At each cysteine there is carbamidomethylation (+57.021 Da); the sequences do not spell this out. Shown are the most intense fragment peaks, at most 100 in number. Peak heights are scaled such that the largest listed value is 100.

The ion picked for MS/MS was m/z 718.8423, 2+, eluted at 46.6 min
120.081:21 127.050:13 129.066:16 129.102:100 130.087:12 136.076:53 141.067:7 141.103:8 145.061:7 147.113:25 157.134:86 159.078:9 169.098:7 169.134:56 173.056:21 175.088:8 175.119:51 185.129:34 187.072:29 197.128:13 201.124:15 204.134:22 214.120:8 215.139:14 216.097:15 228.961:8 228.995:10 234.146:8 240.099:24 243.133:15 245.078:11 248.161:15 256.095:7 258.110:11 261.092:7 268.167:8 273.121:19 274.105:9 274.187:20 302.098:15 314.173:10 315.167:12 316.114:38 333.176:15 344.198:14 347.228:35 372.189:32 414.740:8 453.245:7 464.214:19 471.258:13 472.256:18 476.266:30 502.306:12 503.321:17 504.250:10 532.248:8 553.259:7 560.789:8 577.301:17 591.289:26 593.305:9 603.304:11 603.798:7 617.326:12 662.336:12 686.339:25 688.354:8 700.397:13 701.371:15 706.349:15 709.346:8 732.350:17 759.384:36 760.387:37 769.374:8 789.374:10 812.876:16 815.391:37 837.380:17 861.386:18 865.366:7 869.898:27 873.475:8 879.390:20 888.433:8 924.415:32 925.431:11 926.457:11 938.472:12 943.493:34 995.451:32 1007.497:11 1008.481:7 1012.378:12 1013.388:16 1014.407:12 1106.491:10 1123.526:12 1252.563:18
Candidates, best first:
1. AIEQASMELMEGK	0.99
Formula: C59H101N15O22S2
Calculated monoisotopic mass: 1435.6687 Da
Precursor mass error: +0.9 ppm
Share of listed intensity explained: 27%
Bond coverage: 11 of 12
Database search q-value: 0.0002
Order not shown by the fragments: A1-I2
Peak identities: 129.102 is y1-18; 157.134 is a2; 185.129 is b2; 924.415 is y8; 995.451 is y9; 147.113 is y1; 204.134 is y2; 464.214 is y4; 1252.563 is y11; 837.380 is y7; 577.301 is y5; 333.176 is y3; 706.349 is y6; 315.167 is y3-18; 1123.526 is y10; 130.087 is y1-17; 1106.491 is y10-17; 314.173 is b3; 553.259 is y10-18^2

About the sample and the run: Sample details: organism: Metallosphaera javensis and Candidatus Micrarchaeota ARM-1; material: whole cells; treatment: co-culture with symbiont ARM-1. Proteolysis: trypsin. The peptide ions were fragmented by HCD; the mass spectrometer was Orbitrap Exploris 480.